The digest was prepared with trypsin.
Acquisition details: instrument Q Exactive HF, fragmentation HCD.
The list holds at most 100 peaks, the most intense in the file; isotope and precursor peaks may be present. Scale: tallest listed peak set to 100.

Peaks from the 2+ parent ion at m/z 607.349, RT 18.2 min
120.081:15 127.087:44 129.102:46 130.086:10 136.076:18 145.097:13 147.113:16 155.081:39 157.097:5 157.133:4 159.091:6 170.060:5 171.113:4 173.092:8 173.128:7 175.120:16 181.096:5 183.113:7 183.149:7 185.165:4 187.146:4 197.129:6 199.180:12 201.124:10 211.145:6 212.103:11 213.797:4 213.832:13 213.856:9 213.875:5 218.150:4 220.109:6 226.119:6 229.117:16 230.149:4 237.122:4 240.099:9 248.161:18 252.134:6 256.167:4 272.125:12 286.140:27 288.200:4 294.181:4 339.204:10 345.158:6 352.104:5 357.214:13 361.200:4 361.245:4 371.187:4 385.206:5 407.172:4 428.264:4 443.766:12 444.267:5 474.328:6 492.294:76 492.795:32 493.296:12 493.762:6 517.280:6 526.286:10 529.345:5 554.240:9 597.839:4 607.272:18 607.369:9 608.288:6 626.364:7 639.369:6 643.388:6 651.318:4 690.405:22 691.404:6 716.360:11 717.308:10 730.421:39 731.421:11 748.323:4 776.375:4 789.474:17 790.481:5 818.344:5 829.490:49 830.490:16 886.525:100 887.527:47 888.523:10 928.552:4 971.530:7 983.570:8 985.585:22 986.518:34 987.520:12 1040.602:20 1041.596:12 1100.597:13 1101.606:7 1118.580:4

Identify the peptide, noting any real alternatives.
IDGVVSNAGILR - firm, 99%

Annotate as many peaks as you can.
829.490 -> y8, 730.421 -> y7, 286.140 -> b3, 985.585 -> y10, 229.117 -> b2, 830.490 -> y8 isotope, 175.120 -> y1, 357.214 -> a4, 1100.597 -> y11, 272.125 -> internal DGV, 731.421 -> y7 isotope, 201.124 -> a2, 1101.606 -> y11 isotope, 626.364 -> y6-NH3, 643.388 -> y6, 529.345 -> y5, 385.206 -> b4, 928.552 -> y9, 256.167 -> internal GVV, 288.200 -> y2